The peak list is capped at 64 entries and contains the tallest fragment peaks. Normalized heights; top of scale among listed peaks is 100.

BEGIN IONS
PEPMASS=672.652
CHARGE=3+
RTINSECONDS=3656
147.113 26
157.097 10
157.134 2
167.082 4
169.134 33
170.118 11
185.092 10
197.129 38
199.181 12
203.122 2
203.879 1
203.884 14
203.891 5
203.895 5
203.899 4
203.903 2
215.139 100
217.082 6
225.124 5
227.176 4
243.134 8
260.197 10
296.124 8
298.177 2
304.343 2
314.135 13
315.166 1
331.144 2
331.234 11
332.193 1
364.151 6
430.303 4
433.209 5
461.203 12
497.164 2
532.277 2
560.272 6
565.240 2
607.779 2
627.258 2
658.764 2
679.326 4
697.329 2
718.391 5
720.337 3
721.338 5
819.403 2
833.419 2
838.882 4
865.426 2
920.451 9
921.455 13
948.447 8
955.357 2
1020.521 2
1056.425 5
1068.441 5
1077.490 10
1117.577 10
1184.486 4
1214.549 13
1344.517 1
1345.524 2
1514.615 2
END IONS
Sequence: EIPSEFVHEDDQC(+57.02)VAIK, 0.99
Monoisotopic mass: 2014.9306 Da | Matched intensity: 59% | Bond coverage: 11 of 16 | Order taken from the database: E1-I2, S4-V7, Q12-C13
Annotation: 147.113 y1 | 260.197 y2 | 331.234 y3 | 430.303 y4 | 718.391 y6 | 833.419 y7 | 948.447 y8 | 1077.490 y9 | 1214.549 y10 | 607.779 y10++ | 838.882 y14++ | 243.134 b2 | 225.124 b2-H2O | 921.455 b8-H2O | 215.139 a2 | 157.097 internal PS-CO | 167.082 internal PS-H2O | 185.092 internal PS | 217.082 internal SE | 296.124 internal PSE-H2O | 298.177 internal IPS | 314.135 internal PSE | 331.144 internal C(+57.02)VA | 364.151 internal SEF | 461.203 internal PSEF | 497.164 internal HEDD | 560.272 internal PSEFV | 697.329 internal PSEFVH

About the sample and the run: Enzyme used for proteolysis: trypsin. Instrument of acquisition: Q Exactive.